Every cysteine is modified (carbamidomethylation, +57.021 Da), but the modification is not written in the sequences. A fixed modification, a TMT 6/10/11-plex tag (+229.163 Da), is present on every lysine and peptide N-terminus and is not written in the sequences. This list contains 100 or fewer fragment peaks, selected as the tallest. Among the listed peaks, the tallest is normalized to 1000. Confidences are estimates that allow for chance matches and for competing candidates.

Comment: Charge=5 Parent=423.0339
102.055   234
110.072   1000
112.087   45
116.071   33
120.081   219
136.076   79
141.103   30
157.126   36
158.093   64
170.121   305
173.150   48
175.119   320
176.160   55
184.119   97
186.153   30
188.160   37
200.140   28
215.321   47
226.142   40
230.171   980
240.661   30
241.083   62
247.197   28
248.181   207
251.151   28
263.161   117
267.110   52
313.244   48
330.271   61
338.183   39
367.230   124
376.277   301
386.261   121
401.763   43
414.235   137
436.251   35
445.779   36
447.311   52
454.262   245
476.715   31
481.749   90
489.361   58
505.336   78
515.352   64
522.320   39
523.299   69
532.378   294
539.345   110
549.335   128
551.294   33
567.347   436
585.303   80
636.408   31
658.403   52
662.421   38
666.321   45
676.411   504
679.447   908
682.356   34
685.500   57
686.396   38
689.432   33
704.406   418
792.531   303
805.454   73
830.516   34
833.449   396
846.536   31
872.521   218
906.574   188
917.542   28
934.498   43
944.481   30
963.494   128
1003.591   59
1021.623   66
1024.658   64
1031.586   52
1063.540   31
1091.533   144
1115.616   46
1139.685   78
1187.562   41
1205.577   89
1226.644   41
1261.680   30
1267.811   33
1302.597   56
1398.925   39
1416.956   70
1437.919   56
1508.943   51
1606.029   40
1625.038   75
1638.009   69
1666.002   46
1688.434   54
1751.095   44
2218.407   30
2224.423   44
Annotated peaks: immonium E (102.06), immonium H (110.07), immonium R-NH3 (112.09), immonium F (120.08), y1-NH3 (158.09), y1 (175.12), b1(2+) (184.12), tag ion (230.17), internal LH (251.15), internal HE (267.11), internal SLH (338.18), b1 (367.23), b2-H2O (436.25), b2 (454.26), b6(2+) (481.75), internal FK (505.34), y2-NH3 (515.35), y2 (532.38), b3-H2O (549.34), b3 (567.35), y3-NH3 (662.42), a4 (676.41), y3 (679.45), b4-H2O (686.40), b4 (704.41), y4 (792.53), a5 (805.45), b5 (833.45), y5 (906.57), b6-H2O (944.48), y6-NH3 (1003.59), a7 (1063.54), b7 (1091.53), b8-H2O (1187.56), b8 (1205.58), y8-NH3 (1261.68), b9-NH3 (1302.60)
ID: HSLHEEENNIFKR
Reliability: confident
Calculated monoisotopic mass: 2110.1325 Da
Explained intensity: 66%
Backbone bonds with an ion: 12 of 12
From protein: 5-cytosine rRNA methyltransferase NSUN4 (NSUN4, Q96CB9)
Protein positions: 263-275
Organism: Homo sapiens
Neutral mass: 2110.133 Da
Residues the ladder does not order: none

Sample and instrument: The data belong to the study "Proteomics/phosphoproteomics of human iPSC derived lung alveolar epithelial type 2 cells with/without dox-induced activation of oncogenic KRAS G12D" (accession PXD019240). The analysed material came from Homo sapiens. Experimental condition: strain: iPSC line with NKX2-1 GFP and SFTPC tdTomato reporters; material: iPSC-derived alveolar epithelial type 2 cells; genotype: doxycycline-inducible KRAS G12D in AAVS1; extract: whole proteome; tmt mix: doxycycline vs vehicle. The digest was prepared with trypsin. The instrument was Q Exactive HF-X. Peaks come from MaxQuant's processed lists, in which most multiply charged fragments are given as 1+.